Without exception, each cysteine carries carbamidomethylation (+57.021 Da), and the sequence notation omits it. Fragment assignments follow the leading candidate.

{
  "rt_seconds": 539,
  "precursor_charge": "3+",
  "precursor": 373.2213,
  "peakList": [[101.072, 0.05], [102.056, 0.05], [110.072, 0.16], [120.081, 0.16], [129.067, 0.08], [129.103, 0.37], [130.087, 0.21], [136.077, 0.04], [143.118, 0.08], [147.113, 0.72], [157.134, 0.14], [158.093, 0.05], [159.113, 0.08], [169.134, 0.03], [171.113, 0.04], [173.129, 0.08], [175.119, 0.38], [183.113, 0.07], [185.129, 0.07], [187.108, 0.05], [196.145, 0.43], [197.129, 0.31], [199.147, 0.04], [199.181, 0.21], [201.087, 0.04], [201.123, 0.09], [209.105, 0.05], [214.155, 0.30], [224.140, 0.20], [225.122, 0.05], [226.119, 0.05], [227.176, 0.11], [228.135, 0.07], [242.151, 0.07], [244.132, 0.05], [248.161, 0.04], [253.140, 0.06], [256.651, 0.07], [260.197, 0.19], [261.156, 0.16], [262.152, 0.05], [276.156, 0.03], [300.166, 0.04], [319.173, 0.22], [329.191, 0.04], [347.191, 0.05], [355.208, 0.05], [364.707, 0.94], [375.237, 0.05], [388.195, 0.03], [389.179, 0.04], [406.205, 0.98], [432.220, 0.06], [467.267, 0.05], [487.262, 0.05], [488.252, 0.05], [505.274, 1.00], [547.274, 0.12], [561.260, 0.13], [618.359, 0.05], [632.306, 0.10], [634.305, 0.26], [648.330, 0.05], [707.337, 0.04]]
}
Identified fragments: no assignments
Suggested sequence: no peptide assigned
Observed mass: 1116.642 Da

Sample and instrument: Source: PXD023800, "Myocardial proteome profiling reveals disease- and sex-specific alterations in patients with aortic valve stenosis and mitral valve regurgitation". Sample organism: Homo sapiens. Sample conditions: run type: pooled QC; method: Q Exactive HF-X, label-free data-dependent acquisition, unfractionated. Protease used: trypsin. The spectra were recorded with HCD fragmentation.